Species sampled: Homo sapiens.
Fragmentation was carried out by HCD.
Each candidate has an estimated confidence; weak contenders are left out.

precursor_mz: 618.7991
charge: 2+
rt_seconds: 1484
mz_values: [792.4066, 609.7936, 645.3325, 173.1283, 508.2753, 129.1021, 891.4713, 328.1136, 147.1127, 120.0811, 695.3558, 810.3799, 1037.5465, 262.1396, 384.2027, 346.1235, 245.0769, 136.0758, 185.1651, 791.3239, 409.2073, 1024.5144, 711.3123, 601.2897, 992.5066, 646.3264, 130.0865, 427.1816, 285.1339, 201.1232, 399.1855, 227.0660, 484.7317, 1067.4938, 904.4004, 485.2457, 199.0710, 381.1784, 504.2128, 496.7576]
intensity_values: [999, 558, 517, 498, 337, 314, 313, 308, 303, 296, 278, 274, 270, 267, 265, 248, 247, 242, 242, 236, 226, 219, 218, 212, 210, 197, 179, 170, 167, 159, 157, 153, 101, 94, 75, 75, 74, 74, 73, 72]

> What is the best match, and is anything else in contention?
EDTVFHVFDK - very high, 99%

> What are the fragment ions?
imm(F) (120.08) | y1-H2O (129.10) | y1-NH3 (130.09) | y1 (147.11) | internal TV-CO (173.13) | internal TV (201.12) | b2-H2O (227.07) | b2 (245.08) | y2 (262.14) | internal FH (285.13) | b3-H2O (328.11) | b3 (346.12) | internal VFH (384.20) | y3 (409.21) | b4-H2O (427.18) | y8(2+) (496.76) | y4 (508.28) | precursor-H2O(2+) (609.79) | y5 (645.33) | b6-H2O (711.31) | y6 (792.41) | b7-H2O (810.38) | y7 (891.47)

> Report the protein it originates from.
Exosome complex exonuclease RRP44 (DIS3, Q9Y2L1), residues 897 to 906.

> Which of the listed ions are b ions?
b2 and b3.

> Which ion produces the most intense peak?
The peak at m/z 792.4066 is y6: the last 6 residues (FHVFDK), charge 1+.